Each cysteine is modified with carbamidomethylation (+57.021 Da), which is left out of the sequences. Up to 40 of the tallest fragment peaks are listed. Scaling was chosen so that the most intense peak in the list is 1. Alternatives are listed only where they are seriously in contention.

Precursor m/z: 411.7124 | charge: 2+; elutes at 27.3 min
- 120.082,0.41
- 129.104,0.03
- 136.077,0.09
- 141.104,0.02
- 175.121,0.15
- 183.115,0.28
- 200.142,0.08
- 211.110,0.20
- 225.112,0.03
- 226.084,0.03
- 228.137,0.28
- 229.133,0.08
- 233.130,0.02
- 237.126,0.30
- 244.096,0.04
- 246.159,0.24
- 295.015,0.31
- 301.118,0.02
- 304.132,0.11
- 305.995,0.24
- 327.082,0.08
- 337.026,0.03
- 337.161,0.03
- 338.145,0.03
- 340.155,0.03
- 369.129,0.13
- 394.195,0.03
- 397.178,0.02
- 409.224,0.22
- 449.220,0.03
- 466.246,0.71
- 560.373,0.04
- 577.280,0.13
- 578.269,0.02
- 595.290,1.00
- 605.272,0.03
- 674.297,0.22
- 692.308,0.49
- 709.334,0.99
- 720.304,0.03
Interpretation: LNEGYAR
How sure: 0.99
Theoretical neutral mass: 821.4032 Da; Mass error: +8.6 ppm; Matched intensity: 67%; Cleavages seen: 6 of 6; Protein match: Fructose-1,6-bisphosphatase 1 (FBP1, P09467); Protein positions: 212-218; Observed mass: 821.410 Da
Matched peaks:
- 120.082,0.41 ?
- 129.104,0.03 ?
- 136.077,0.09 imm. Y
- 141.104,0.02 ?
- 175.121,0.15 y1
- 183.115,0.28 ?
- 200.142,0.08 a2
- 211.110,0.20 b2-NH3
- 225.112,0.03 y4-NH3++
- 226.084,0.03 int NE-H2O
- 228.137,0.28 b2
- 229.133,0.08 y2-NH3
- 233.130,0.02 ?
- 237.126,0.30 ?
- 244.096,0.04 int NE
- 246.159,0.24 y2
- 295.015,0.31 ?
- 301.118,0.02 int NEG
- 304.132,0.11 ?
- 305.995,0.24 ?
- 327.082,0.08 ?
- 337.026,0.03 ?
- 337.161,0.03 ?
- 338.145,0.03 ?
- 340.155,0.03 b3-NH3
- 369.129,0.13 ?
- 394.195,0.03 ?
- 397.178,0.02 b4-NH3
- 409.224,0.22 y3
- 449.220,0.03 y4-NH3
- 466.246,0.71 y4
- 560.373,0.04 ?
- 577.280,0.13 y5-H2O
- 578.269,0.02 y5-NH3
- 595.290,1.00 y5
- 605.272,0.03 ?
- 674.297,0.22 ?
- 692.308,0.49 y6-NH3
- 709.334,0.99 y6
- 720.304,0.03 ?

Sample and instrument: The sample comes from Homo sapiens. Spectra were acquired by HCD fragmentation.